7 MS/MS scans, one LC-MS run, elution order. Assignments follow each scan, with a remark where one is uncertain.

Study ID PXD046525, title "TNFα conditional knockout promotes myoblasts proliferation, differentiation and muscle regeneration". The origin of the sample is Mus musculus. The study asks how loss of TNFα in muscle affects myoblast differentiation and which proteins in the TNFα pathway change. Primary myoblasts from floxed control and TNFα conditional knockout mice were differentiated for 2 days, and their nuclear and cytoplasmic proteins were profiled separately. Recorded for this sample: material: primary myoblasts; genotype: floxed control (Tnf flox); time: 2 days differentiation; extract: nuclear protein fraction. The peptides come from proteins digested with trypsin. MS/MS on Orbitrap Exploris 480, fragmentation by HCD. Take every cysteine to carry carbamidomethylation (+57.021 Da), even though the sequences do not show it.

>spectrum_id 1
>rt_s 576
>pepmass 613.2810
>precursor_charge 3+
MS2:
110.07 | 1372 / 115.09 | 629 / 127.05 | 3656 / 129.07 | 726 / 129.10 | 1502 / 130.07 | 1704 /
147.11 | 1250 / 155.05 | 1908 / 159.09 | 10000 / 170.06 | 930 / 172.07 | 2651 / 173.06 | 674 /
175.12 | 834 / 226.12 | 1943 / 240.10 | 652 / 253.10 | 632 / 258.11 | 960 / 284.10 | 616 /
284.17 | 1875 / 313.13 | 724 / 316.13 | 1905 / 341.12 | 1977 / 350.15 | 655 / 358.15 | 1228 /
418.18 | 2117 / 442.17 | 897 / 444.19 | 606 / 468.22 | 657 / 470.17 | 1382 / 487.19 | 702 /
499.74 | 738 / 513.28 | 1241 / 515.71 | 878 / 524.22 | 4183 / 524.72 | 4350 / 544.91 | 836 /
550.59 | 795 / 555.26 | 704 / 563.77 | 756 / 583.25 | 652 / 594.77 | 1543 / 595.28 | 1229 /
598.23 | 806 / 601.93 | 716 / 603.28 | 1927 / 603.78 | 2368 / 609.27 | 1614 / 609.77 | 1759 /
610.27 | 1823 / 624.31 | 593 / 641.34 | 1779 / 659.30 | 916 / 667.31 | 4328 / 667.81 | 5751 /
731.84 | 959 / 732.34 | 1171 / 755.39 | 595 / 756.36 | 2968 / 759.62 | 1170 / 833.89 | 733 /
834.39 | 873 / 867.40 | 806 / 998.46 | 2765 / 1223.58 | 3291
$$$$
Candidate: GNWEQPQNQN[+0.9840]QTQHK
Match confidence: 0.95
Matched intensity: 64%
Bonds covered: 11 of 14
Fragment matches:
147.11  y1
284.17  y2
513.28  y4
641.34  y5
756.36  y6
998.46  y8
499.74  y8^2+
563.77  y9^2+
1223.58  y10
833.89  y13^2+
172.07  b2
358.15  b3
487.19  b4
129.10  y1-18
624.31  y5-17
867.40  y7-17
555.26  y9-17^2+
603.28  y10-18^2+
603.78  y10-17^2+
667.31  y11-18^2+
667.81  y11-17^2+
731.84  y12-18^2+
732.34  y12-17^2+
155.05  b2-17
341.12  b3-17
470.17  b4-17
598.23  b5-17
226.12  internal QP
240.10  internal EQ-18
258.11  internal EQ
316.13  internal WE
444.19  internal WEQ
468.22  internal QPQN
110.07  imm H
159.09  imm W
834.39  y13^2+ isotope

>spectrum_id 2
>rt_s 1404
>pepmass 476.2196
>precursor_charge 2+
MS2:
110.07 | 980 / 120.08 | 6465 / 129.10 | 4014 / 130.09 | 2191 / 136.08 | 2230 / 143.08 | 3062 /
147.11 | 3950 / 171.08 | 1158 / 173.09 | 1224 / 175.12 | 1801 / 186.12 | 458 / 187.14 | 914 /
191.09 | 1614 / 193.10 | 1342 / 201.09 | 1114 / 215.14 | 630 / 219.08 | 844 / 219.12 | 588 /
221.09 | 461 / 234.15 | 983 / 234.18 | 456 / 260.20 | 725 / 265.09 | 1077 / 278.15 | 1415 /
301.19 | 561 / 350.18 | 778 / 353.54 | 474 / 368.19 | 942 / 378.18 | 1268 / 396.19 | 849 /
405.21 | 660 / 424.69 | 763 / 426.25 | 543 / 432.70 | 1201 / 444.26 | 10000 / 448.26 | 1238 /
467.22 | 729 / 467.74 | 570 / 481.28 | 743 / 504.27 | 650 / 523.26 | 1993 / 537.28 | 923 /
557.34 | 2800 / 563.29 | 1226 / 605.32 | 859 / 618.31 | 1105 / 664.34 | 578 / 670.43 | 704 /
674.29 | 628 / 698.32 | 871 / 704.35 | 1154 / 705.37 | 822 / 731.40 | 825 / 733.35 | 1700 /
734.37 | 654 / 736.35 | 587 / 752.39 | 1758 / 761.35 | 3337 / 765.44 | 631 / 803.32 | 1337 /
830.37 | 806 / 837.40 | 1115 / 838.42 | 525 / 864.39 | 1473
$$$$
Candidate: SMS[-18.0106]TDGLMK
Match confidence: 0.80
Competing matches: SMST[-18.0106]DGLMK - 0.10
Fragment matches, assuming the first:
147.11  y1
278.15  y2
448.26  y4
563.29  y5
664.34  y6
733.35  y7
864.39  y8
432.70  y8^2+
219.08  b2
674.29  b7
129.10  y1-18
130.09  y1-17
191.09  a2

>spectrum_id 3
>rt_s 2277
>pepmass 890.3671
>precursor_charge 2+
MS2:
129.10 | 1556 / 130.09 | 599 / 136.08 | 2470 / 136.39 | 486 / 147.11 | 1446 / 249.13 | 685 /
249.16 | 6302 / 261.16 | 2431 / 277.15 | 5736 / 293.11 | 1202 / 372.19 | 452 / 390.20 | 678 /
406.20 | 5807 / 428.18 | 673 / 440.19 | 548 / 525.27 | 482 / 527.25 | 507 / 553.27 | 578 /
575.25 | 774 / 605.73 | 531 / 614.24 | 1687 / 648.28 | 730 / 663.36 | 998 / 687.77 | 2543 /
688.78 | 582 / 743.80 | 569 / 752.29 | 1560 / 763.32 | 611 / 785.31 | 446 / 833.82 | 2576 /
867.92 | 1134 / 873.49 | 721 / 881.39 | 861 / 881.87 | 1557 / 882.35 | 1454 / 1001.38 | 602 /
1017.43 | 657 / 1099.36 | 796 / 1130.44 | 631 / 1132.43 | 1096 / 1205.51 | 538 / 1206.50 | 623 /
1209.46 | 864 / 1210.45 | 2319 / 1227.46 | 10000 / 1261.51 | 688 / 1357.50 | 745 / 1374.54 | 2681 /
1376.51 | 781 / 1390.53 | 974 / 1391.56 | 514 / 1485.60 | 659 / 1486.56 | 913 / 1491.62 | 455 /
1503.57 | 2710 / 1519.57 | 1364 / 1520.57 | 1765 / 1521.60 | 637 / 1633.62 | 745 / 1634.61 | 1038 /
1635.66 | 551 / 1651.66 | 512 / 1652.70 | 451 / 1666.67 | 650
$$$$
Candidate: IYEFPETDDEEENK and a sodium ion in place of a proton (+21.982 Da), position not fixed by the fragments
Match confidence: 0.90
Fragment matches:
147.11  y1
261.16  y2
390.20  y3
648.28  y5
1227.46  y10
614.24  y10^2+
1374.54  y11
687.77  y11^2+
1503.57  y12
752.29  y12^2+
833.82  y13^2+
277.15  b2
406.20  b3
553.27  b4
1017.43  b8
1132.43  b9
1390.53  b11
1519.57  b12
1633.62  b13
129.10  y1-18
130.09  y1-17
372.19  y3-18
1209.46  y10-18
1210.45  y10-17
1357.50  y11-17
1486.56  y12-17
249.16  a2
525.27  a4
293.11  internal YE
136.08  imm Y
1520.57  b12 isotope
1634.61  b13 isotope

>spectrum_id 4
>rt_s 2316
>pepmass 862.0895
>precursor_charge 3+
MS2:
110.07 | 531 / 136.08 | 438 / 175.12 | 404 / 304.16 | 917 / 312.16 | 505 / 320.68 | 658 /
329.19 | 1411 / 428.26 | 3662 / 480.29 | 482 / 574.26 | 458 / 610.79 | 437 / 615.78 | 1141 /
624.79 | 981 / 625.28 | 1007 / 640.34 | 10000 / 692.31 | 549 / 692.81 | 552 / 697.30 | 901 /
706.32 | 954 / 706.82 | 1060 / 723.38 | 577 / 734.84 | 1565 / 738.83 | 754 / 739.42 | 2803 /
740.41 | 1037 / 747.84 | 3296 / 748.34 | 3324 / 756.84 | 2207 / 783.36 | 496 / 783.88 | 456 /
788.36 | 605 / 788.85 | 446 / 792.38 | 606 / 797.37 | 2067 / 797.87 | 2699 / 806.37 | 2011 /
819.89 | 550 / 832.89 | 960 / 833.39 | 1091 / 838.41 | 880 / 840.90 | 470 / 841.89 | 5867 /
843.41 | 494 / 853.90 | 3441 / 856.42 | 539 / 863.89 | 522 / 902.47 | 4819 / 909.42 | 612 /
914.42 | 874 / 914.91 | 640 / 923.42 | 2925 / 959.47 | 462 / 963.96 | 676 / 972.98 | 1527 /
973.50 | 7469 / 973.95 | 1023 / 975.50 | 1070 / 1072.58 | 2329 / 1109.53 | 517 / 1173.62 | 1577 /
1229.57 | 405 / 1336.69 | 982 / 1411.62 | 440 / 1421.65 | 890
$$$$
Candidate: KTHIQDN[+0.9840]HDGTYTVAYVPDVPGR
Match confidence: 0.95
Matched intensity: 81%
Bonds covered: 15 of 22
Fragment matches:
175.12  y1
329.19  y3
428.26  y4
640.34  y6
320.68  y6^2+
739.42  y7
902.47  y8
973.50  y9
1072.58  y10
1173.62  y11
1336.69  y12
1109.53  y20^2+
480.29  b4
723.38  b6
838.41  b7
574.26  b10^2+
624.79  b11^2+
1411.62  b12
706.32  b12^2+
756.84  b13^2+
806.37  b14^2+
841.89  b15^2+
923.42  b16^2+
972.98  b17^2+
312.16  y3-17
615.78  b11-18^2+
697.30  b12-18^2+
747.84  b13-18^2+
748.34  b13-17^2+
797.37  b14-18^2+
797.87  b14-17^2+
832.89  b15-18^2+
833.39  b15-17^2+
914.42  b16-18^2+
914.91  b16-17^2+
963.96  b17-18^2+
856.42  precursor-17^3+
110.07  imm H
136.08  imm Y
625.28  b11^2+ isotope
706.82  b12^2+ isotope

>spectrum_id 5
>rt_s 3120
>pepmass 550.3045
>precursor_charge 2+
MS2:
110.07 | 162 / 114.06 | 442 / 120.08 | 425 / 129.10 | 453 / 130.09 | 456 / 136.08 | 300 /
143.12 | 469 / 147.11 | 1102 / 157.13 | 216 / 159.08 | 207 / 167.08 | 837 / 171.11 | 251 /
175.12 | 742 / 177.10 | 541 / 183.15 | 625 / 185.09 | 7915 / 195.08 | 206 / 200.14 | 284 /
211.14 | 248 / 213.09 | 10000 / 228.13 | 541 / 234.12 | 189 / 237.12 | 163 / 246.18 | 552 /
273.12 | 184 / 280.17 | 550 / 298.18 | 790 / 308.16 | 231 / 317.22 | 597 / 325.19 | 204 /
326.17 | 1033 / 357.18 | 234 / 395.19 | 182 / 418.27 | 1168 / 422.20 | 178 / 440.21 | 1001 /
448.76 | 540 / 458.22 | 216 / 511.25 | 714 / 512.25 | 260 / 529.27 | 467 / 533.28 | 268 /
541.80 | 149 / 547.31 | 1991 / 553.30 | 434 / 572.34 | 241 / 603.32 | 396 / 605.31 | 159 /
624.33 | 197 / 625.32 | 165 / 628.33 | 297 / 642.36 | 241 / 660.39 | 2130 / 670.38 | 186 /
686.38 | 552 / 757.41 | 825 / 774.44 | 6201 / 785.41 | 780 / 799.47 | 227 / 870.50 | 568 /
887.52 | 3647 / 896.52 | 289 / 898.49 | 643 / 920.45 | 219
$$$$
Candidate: [+26.0157]-DALNIETAVK
Match confidence: 0.75
Fragment matches:
147.11  y1
246.18  y2
317.22  y3
418.27  y4
547.31  y5
660.39  y6
774.44  y7
887.52  y8
213.09  b2
326.17  b3
440.21  b4
553.30  b5
129.10  y1-18
130.09  y1-17
757.41  y7-17
870.50  y8-17
195.08  b2-18
308.16  b3-18
422.20  b4-18
114.06  a1
185.09  a2
298.18  a3
541.80  precursor-17^2+
143.12  internal AV-28
171.11  internal AV
200.14  internal LN-28
228.13  internal LN
357.18  internal NIE
458.22  internal NIET

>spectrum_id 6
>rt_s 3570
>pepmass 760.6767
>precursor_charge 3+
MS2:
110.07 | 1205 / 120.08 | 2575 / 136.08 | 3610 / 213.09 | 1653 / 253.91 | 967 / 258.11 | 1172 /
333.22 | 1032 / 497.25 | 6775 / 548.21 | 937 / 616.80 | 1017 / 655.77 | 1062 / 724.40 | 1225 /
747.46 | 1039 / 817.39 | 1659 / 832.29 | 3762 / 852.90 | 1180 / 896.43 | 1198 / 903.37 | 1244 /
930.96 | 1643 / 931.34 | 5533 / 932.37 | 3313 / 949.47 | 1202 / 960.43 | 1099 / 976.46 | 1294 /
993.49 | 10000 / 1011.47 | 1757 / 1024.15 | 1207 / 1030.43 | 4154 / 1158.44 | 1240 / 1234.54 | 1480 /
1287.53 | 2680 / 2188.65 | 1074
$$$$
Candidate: none found

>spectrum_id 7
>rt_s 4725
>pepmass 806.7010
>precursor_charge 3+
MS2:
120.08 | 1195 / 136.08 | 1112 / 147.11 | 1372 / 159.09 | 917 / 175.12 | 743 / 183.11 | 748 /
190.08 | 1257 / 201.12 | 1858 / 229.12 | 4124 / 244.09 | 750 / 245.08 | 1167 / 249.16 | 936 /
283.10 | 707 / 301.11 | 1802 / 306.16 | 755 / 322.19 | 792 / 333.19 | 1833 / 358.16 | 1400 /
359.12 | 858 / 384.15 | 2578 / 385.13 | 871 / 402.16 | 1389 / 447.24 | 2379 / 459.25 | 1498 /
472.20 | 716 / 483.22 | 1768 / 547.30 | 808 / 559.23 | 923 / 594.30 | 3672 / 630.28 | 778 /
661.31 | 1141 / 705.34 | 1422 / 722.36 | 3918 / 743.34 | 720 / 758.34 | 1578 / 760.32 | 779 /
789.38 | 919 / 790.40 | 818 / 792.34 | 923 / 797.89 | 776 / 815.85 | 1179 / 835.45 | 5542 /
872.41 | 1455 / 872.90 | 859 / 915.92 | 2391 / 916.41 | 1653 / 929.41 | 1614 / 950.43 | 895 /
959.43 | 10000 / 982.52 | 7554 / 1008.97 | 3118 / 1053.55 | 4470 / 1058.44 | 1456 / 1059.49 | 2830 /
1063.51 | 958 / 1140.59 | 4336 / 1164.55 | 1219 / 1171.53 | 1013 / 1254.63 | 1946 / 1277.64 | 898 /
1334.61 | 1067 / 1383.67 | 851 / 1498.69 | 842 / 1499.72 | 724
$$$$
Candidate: N[+0.9840]GQTVSSLDASWLEHMSDHFR
Match confidence: 0.98
Matched intensity: 39%
Bonds covered: 15 of 20
Fragment matches:
175.12  y1
322.19  y2
459.25  y3
661.31  y5
792.34  y6
929.41  y7
1058.44  y8
1171.53  y9
758.34  y12^2+
815.85  y13^2+
872.41  y14^2+
915.92  y15^2+
959.43  y16^2+
1008.97  y17^2+
1059.49  y18^2+
301.11  b3
402.16  b4
950.43  y16-18^2+
283.10  b3-18
384.15  b4-18
385.13  b4-17
483.22  b5-18
120.08  imm F
159.09  imm W